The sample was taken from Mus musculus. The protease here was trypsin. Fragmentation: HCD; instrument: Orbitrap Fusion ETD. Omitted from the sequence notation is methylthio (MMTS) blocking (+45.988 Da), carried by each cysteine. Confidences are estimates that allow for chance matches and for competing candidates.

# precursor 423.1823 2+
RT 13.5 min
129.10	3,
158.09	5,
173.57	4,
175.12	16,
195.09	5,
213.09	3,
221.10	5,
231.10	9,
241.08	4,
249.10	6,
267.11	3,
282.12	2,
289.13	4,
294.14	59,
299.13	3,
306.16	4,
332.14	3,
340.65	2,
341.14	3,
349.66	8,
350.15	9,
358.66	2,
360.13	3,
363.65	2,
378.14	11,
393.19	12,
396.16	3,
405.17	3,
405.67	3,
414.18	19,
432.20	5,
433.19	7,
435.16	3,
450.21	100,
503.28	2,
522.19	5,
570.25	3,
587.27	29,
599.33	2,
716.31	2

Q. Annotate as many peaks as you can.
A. y1 175.12, y2 306.16, y3 393.19, y4 450.21, y5 587.27, y5++ 294.14, y6 716.31, y6++ 358.66, b3 396.16, y1-NH3 158.09, y2-NH3 289.13, y4-H2O 432.20, y4-NH3 433.19, y5-NH3 570.25, y6-H2O++ 349.66, y6-NH3++ 350.15, b2-H2O 241.08, b3-H2O 378.14, b4-H2O 435.16, b5-H2O 522.19, a2 231.10, precursor-H2O++ 414.18, int(HG) 195.09, int(EH-H2O) 249.10, int(EH) 267.11, int(HGS) 282.12

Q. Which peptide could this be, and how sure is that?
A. EEHGSMR - 99%

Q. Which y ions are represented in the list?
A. y1, y2, y3, y4, y5 and y6.

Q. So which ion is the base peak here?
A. m/z 450.21: y4, the last 4 residues (GSMR), charge 1+.